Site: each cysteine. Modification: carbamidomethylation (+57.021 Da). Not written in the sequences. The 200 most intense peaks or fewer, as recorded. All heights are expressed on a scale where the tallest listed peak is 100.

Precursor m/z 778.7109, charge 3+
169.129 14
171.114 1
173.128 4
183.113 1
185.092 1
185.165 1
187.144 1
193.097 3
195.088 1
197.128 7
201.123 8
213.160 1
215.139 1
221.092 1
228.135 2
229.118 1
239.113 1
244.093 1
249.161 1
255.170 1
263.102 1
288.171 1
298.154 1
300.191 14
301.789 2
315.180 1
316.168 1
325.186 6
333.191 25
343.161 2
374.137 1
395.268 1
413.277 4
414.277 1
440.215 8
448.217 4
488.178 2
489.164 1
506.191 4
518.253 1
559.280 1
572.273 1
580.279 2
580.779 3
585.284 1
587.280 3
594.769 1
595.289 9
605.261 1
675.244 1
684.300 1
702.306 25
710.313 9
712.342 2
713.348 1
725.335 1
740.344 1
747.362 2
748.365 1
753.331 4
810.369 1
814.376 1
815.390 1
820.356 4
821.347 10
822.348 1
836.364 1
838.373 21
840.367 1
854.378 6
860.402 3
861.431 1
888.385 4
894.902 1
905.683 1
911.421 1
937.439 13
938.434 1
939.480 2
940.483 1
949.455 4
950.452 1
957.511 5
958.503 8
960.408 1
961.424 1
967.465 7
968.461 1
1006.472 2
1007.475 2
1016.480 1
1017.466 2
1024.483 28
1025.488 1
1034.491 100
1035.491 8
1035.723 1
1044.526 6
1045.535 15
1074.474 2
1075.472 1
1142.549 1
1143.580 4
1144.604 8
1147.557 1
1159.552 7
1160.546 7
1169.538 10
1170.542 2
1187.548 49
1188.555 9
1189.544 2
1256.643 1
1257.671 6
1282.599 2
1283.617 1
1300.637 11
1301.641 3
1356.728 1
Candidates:
#1 GGLDSWHTLGYIPVQDFDWK: confident
Precursor mass error: -0.3 ppm; Matched intensity: 75%; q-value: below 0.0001; Source protein: Glycoside hydrolase family 92 protein (SMACR_00804, A0A8S8ZV75); Protein's organism: Sordaria macrospora
Peak assignments: 333.19 y2+, 448.22 y3+, 595.29 y4+, 710.31 y5+, 838.37 y6+, 937.44 y7+, 1034.49 y8+, 228.14 b3+, 343.16 b4+, 753.33 b7+, 854.38 b8+, 967.47 b9+, 1024.48 b10+, 1187.55 b11+, 1300.64 b12+, 315.18 y2-H2O+, 316.17 y2-NH3+, 820.36 y6-H2O+, 821.35 y6-NH3+, 1016.48 y8-H2O+, 1017.47 y8-NH3+, 836.36 b8-H2O+, 949.46 b9-H2O+, 1006.47 b10-H2O+, 1169.54 b11-H2O+, 725.34 a7+, 1159.55 a11+, 171.11 int(GL), 187.14 int(TL-CO), 193.10 int(GY-CO), 197.13 int(PV), 201.12 int(LD-CO), 215.14 int(TL), 221.09 int(GY), 229.12 int(LD), 239.11 int(HT), 244.09 int(QD), 263.10 int(DF), 325.19 int(PVQ), 440.22 int(PVQD), 506.19 int(QDFD), 587.28 int(PVQDF), 702.31 int(PVQDFD), 822.35 y6-NH3+ M+1, 938.43 y7+ M+1, 950.45 b9-H2O+ M+1, 968.46 b9+ M+1, 1007.48 b10-H2O+ M+1, 1025.49 b10+ M+1, 1035.49 y8+ M+1, 1160.55 a11+ M+1, 1170.54 b11-H2O+ M+1, 1188.56 b11+ M+1, 1301.64 b12+ M+1

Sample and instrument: This sample is of Sordaria macrospora origin. Experimental condition: strain: R19027 (wild type); genotype: wild type; genome: PRJNA391581; material: mycelium; time: 7 days; medium: BMM liquid medium; method: trypsin digestion, pH 8. Digested with trypsin.